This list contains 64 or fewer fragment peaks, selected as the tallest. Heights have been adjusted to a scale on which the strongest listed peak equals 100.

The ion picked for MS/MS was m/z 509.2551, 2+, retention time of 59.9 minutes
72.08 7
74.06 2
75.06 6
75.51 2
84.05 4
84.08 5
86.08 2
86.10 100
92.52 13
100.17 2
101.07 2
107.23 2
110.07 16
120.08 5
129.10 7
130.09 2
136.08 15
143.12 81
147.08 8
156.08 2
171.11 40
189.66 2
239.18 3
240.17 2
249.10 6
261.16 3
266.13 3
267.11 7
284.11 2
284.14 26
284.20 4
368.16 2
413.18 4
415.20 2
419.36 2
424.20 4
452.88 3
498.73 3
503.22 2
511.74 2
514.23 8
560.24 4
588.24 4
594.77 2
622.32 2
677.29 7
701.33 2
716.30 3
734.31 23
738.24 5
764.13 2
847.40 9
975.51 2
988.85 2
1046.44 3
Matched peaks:
m/z 74.06: immonium T
m/z 84.05: immonium E-H2O
m/z 86.10: immonium L/I
m/z 101.07: immonium Q
m/z 110.07: immonium H
m/z 136.08: immonium Y
m/z 143.12: a2
m/z 147.08: y1
m/z 171.11: b2
m/z 266.13: y2-H2O
m/z 267.11: y2-NH3
m/z 284.14: y2
m/z 284.20: b3
m/z 368.16: int(TEH)
m/z 413.18: y3
m/z 415.20: y7-H2O++
m/z 424.20: y7++
m/z 514.23: y4
m/z 677.29: y5
m/z 716.30: y6-H2O
m/z 734.31: y6
m/z 847.40: y7
Leading candidate: GILGYTEHQ
Confidence: high, 99%
Modifications: none | Elemental formula: C45H68N12O15 | Matched intensity: 76% | Bonds covered: 7 of 8 | Neutral mass: 1016.496 Da | Residues whose order the peaks leave open: G1-I2

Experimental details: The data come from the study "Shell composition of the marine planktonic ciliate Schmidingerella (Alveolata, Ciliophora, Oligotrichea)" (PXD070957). Sample details: organism: Schmidingerella; strain: SPMC 176; material: shells; medium: artificial seawater with f/2 medium, fed Heterocapsa triquetra and Isochrysis galbana; extract: proteinase K then trypsin digest. Proteolysis was carried out with trypsin. Instrument: Q Exactive (fragmentation by HCD).